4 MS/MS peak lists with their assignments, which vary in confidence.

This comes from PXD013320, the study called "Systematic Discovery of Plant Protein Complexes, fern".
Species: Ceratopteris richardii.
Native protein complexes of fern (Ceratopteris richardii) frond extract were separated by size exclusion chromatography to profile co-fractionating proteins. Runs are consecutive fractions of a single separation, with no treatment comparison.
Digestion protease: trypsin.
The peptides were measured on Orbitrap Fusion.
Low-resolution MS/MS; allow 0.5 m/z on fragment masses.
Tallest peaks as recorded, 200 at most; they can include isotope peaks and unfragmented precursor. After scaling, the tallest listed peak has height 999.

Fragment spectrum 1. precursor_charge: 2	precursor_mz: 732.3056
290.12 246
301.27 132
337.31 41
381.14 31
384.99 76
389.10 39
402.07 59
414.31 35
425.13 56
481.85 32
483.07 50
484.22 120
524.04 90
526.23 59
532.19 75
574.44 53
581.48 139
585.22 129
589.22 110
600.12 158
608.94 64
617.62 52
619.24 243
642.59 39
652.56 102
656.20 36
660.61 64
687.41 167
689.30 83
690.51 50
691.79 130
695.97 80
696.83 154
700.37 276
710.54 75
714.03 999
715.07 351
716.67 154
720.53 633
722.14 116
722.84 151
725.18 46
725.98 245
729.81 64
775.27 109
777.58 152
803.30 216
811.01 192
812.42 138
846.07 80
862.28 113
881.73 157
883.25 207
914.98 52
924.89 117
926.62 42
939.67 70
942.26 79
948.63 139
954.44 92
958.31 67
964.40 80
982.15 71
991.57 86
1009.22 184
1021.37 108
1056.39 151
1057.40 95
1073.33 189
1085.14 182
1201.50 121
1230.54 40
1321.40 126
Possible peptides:
- FDGADM(ox)TEVTM(ox)SK: 0.90
Elemental formula: C59H94N14O25S2 | Theoretical neutral mass: 1462.5956 Da | Precursor mass error: +0.7 ppm
Fragment annotation: 883.25 is b8, 1073.33 is y9, 1056.39 is y9-NH3, 1201.50 is y11, 1057.40 is y9-NH3 isotope, 964.40 is b9-H2O, 982.15 is b9, 958.31 is y8, 1230.54 is b11, 381.14 is y3

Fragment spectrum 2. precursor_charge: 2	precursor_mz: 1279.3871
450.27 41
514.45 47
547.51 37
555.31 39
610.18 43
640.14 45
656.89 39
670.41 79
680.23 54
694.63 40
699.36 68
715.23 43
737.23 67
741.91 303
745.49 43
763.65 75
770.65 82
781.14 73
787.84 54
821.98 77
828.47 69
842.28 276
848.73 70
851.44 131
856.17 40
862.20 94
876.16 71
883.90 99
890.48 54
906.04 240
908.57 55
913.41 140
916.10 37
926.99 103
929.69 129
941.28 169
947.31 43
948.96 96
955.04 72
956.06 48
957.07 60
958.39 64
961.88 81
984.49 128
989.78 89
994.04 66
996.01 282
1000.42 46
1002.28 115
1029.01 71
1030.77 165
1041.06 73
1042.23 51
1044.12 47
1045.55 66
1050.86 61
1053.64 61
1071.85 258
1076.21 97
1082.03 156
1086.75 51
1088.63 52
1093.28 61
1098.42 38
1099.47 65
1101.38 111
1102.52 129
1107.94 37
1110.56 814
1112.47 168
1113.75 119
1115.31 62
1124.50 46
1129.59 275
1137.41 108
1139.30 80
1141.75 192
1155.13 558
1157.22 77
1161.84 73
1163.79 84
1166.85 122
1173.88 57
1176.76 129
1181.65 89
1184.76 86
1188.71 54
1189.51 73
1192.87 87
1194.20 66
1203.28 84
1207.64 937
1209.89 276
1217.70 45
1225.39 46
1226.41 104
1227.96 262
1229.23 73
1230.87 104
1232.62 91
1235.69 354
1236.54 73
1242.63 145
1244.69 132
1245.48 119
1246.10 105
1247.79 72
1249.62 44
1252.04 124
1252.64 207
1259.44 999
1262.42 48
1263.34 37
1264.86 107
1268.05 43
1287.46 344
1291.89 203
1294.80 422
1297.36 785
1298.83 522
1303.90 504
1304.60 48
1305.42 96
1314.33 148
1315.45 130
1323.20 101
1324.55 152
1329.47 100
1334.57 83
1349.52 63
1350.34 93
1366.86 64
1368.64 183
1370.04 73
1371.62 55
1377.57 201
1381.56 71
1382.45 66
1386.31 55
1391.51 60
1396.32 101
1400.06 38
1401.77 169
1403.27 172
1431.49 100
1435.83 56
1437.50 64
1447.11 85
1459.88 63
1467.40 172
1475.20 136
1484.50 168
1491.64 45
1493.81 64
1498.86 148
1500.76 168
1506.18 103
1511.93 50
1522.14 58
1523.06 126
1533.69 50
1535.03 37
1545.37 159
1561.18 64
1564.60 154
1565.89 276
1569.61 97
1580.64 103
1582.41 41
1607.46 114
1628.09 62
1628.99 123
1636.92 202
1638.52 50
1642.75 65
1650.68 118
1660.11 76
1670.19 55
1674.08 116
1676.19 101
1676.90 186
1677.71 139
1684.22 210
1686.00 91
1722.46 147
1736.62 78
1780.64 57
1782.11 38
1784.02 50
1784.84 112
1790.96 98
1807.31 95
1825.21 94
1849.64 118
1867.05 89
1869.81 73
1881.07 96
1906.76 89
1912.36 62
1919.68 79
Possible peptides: no reliable match

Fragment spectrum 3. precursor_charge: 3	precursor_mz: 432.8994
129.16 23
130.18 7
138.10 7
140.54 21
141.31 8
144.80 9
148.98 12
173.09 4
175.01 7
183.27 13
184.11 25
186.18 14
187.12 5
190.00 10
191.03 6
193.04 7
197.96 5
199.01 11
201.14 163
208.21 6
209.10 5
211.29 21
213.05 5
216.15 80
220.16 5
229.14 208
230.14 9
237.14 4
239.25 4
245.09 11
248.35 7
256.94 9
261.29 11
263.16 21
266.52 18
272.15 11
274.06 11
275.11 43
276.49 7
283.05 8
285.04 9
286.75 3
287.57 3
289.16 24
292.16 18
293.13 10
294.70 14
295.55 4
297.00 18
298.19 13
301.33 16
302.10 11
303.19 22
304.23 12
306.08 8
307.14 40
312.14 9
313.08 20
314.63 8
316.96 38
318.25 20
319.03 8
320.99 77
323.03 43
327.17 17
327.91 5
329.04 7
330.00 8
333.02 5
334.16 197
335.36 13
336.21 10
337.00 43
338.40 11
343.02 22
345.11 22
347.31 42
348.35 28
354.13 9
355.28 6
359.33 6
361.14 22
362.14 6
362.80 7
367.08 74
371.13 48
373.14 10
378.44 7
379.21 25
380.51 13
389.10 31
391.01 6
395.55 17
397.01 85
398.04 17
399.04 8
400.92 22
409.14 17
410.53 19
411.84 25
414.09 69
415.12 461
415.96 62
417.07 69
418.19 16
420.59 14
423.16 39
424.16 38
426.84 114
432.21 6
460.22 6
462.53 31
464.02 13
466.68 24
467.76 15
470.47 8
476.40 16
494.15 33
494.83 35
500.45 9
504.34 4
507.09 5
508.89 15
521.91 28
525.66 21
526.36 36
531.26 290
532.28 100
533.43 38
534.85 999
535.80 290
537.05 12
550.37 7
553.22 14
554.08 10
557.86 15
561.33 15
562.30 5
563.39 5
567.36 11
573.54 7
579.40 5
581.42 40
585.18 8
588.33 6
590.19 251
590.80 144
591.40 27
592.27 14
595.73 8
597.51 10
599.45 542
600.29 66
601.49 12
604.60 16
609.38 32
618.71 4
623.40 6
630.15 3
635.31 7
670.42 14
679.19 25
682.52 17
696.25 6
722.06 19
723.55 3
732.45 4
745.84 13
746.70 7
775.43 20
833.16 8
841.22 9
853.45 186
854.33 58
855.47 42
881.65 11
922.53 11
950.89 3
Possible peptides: unknown

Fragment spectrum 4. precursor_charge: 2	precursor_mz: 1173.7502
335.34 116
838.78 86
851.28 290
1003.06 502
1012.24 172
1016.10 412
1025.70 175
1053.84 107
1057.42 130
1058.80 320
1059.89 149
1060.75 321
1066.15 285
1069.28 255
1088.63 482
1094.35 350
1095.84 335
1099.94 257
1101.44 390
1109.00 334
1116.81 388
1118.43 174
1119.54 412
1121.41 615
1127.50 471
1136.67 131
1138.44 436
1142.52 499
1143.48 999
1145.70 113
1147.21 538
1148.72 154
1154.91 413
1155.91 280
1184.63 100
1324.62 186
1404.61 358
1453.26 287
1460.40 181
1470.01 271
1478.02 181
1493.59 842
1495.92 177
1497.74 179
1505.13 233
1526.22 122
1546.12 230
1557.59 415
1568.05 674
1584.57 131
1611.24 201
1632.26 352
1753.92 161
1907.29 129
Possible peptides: no peptide assigned